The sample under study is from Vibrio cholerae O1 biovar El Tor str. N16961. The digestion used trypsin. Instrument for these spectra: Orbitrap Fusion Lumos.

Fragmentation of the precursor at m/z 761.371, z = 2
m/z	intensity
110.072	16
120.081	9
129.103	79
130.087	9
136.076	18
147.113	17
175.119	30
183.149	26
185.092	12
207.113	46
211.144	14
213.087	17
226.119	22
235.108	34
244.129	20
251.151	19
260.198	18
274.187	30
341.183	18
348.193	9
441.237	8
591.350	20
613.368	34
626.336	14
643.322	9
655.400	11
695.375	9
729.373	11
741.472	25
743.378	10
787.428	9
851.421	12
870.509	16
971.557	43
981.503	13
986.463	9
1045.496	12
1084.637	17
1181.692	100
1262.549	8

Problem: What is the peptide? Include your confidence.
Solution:
  SFLEGHSEVM[+15.9949]ELK, probability 0.90

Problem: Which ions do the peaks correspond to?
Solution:
129.10  y1-18
207.11  a2
235.11  b2
260.20  y2
147.11  y1
110.07  immonium H
981.50  y9-64
1045.50  y9
851.42  y7
729.37  precursor-64(2+)
130.09  y1-17
986.46  b9
120.08  immonium F
348.19  b3
1262.55  b11

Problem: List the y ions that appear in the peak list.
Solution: y1, y2, y7 and y9.

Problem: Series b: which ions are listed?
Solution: b2, b3, b9 and b11.